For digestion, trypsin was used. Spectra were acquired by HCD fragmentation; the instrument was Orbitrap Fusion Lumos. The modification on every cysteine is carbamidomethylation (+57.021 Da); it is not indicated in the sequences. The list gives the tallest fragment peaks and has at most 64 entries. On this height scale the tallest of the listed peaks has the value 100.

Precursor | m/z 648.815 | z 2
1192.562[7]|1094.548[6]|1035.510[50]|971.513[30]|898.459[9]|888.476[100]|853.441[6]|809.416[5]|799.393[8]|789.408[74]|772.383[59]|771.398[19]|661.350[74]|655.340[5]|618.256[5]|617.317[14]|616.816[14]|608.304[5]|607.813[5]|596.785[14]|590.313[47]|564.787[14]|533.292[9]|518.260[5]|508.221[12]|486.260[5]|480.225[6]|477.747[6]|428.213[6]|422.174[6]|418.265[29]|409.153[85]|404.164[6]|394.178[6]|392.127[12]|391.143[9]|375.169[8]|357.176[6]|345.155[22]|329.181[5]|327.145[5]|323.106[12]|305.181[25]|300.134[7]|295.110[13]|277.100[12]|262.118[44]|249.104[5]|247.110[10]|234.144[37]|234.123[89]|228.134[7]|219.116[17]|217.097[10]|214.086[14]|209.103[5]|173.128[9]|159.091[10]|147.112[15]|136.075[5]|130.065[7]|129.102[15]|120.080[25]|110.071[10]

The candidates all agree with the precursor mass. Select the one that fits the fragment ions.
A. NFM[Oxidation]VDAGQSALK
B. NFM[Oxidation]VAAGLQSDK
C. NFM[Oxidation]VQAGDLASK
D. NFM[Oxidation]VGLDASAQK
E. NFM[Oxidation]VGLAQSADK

(C)
Matching b and y ions: 9 for A, 9 for B, 14 for C, 8 for D and 8 for E.

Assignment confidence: 99%
Annotation: y9 888.476, a2 234.123, b3 409.153, y7 661.350, y8 789.408, y8-NH3 772.383, y10 1035.510, y6 590.313, b2 262.118, y2 234.144, y10-CH4SO 971.513, y4 418.265, immonium F 120.080, y3 305.181, b3-CH4SO 345.155, y8-H2O 771.398, int M[Oxidation]V-CO 219.116, y1-H2O 129.102, y1 147.112, precursor-CH4SO 2+ isotope 617.317, precursor-CH4SO 2+ 616.816, int FM[Oxidation] 295.110, b3-NH3 392.127, b4 508.221, int M[Oxidation]V 247.110, b3-H2O 391.143, y5 533.292, int M[Oxidation]VQ 375.169, int VQ 228.134, int AGDL 357.176, a4 480.225, int FM[Oxidation]V 394.178, y10-CH4SO 2+ 486.260, y10 2+ 518.260